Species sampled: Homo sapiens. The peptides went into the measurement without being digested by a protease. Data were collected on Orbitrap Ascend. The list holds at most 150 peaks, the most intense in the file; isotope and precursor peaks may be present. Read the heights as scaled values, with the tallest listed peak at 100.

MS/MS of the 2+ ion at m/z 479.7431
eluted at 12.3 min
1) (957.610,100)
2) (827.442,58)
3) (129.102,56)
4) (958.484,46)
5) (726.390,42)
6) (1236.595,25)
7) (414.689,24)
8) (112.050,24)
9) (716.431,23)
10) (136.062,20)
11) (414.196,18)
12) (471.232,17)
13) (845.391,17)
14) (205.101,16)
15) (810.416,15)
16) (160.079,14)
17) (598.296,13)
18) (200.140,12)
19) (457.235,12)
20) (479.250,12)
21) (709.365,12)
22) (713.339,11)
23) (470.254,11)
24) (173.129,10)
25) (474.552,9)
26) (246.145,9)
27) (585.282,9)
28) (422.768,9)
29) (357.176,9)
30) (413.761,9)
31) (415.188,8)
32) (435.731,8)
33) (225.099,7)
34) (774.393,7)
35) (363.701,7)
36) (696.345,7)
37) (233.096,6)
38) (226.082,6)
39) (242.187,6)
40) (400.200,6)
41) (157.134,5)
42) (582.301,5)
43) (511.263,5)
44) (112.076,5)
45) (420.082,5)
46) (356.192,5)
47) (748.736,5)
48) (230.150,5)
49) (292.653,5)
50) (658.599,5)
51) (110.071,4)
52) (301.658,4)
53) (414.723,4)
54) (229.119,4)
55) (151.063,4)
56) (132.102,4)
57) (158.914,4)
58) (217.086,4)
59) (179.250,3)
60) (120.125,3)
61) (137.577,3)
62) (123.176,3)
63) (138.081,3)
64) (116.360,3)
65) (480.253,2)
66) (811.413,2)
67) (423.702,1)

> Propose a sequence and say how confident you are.
MTKSHQNL
Certainty: 99%
Not ruled out: none

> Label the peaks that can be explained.
132.102 y1
246.145 y2
511.263 y4
598.296 y5
726.390 y6
363.701 y6^2
827.442 y7
233.096 b2
585.282 b5
713.339 b6
357.176 b6^2
414.196 b7^2
229.119 y2-17
356.192 y3-18
709.365 y6-17
810.416 y7-17
205.101 a2
471.232 p-17^2
958.484 p
110.071 imm(H)
811.413 y7-17 13C